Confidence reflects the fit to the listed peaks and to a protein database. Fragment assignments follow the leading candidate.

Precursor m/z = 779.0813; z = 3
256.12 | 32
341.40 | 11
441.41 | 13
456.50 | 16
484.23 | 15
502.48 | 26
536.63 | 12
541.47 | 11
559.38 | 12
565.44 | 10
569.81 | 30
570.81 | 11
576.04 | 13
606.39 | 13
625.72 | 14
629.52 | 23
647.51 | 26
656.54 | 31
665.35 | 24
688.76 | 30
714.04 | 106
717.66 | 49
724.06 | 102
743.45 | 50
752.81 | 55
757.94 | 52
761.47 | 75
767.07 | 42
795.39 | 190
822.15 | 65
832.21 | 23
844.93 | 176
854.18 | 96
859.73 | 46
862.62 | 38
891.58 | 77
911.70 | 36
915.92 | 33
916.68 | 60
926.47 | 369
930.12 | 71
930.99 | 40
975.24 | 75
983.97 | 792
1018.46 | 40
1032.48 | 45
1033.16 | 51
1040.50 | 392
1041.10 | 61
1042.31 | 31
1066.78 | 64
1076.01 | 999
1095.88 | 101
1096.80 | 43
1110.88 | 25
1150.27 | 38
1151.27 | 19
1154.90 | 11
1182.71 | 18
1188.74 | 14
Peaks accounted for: 1076.01 (y18++); 983.97 (y16++); 1040.50 (y17++); 926.47 (y15++); 795.39 (y13++); 844.93 (y14++); 714.04 (y12++); 256.12 (b3+); 647.51 (b6+)
Best candidate: ALALDYVYGYTIINDITDR(+10)K(+8)
Conf.: probable
Competing matches: n/a
PTMs: a heavy SILAC label on R19 and a heavy SILAC label on K20; Mass error: -0.2 ppm; Bond coverage: 7 of 19; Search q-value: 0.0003; From protein: Uncharacterized protein SAV0968 (SAV0968, Q99VC2); Residues: 163-182

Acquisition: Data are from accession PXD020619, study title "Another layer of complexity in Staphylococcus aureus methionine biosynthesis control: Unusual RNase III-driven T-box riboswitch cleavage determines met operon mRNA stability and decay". Biological source: Staphylococcus aureus subsp. aureus str. Newman. Sample conditions: strain: Newman; material: cells; medium: chemically defined medium without methionine; treatment: methionine addition after methionine deprivation; dose: 10 mM methionine. The protease used was trypsin. The fragment scans are low resolution (about ±0.5 m/z).